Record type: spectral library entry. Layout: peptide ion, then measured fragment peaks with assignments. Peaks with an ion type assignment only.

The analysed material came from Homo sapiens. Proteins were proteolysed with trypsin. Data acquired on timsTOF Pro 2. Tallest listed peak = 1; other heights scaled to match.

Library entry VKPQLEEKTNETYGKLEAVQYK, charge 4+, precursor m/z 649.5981
438.232 (0.03) "y3",
468.242 (0.02) "internal PQLE",
537.302 (0.02) "y4",
597.282 (0.04) "internal PQLEE",
608.340 (0.07) "y5",
620.328 (0.02) "b16 3+",
737.379 (0.15) "y6",
772.391 (0.02) "b13-NH3 2+",
850.463 (0.08) "y7",
1017.588 (0.02) "y9-H2O",
1035.588 (0.08) "y9",
1198.634 (0.02) "y10",
1299.699 (0.02) "y11",
1542.764 (0.09) "y13",
1771.950 (0.07) "y15",
1900.939 (0.05) "y16",
2011.981 (0.04) "y17-H2O",
2029.997 (0.09) "y17",
2143.084 (0.11) "y18",
2253.137 (0.04) "y19-H2O",
2271.143 (0.04) "y19",
2351.198 (0.07) "y20-NH3",
2368.191 (1.00) "y20",
2496.296 (0.10) "y21"
How sure: 99%